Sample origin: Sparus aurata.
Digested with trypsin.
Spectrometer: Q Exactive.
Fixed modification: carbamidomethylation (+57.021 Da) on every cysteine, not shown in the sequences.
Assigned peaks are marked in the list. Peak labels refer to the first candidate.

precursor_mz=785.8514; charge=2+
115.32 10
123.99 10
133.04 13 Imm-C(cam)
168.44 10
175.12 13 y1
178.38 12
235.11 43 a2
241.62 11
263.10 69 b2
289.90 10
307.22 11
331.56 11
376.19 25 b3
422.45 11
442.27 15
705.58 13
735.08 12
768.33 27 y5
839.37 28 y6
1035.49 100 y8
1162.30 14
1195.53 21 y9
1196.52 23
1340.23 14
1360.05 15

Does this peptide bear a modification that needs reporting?
No modifications to list.

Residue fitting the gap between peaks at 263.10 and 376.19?
Gap 113.09: leucine or isoleucine (L/I), residue mass 113.08.

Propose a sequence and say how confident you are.
DFLCPVAWYEDR (secure, 99%)

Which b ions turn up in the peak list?
b2 and b3.

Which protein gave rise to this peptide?
Homogentisate 1,2-dioxygenase (HGD, A0A671WHY1), residues 221 to 232.

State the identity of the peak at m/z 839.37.
The identity of the m/z 839.37 peak is y6: the last 6 residues (AWYEDR), charge 1+.

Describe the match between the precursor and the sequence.
Against the calculated m/z of 785.8534, the error is -2.5 ppm.